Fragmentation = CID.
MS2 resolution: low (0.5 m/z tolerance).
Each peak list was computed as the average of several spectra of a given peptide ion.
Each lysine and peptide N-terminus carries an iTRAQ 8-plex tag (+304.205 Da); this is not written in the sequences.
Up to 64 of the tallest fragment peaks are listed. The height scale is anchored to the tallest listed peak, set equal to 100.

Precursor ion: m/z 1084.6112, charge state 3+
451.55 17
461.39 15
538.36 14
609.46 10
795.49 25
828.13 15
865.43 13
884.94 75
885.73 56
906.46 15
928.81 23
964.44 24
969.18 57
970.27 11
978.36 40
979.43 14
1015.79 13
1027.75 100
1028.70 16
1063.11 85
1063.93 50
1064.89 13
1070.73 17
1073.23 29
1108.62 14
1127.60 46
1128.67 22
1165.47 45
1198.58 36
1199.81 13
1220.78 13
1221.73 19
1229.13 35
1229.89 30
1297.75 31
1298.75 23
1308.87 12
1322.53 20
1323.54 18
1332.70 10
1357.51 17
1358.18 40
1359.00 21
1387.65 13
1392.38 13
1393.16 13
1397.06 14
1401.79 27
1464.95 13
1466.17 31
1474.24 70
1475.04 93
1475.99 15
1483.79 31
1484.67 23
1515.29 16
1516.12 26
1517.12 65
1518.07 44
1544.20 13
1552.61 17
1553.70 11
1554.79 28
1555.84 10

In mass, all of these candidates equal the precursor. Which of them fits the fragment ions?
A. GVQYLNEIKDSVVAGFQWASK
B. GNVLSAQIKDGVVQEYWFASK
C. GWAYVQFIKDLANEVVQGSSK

A, GVQYLNEIKDSVVAGFQWASK.

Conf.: 0.99
What each peak is:
mz,ion
538.36,y2
609.46,y3
795.49,y4
1127.60,y7
1198.58,y8
1297.75,y9
1483.79,y11
1332.70,y18++
964.44,y20+++
461.39,b2
865.43,b5
1108.62,b7
1221.73,b8
884.94,b10++
928.81,b11++
978.36,b12++
1027.75,b13++
1063.11,b14++
1165.47,b16++
1229.13,b17++
1322.53,b18++
1358.18,b19++
906.46,y5-NH3
969.18,b12-H2O++
1392.38,b20-H2O++
1128.67,y7 13C
1298.75,y9 13C
1484.67,y11 13C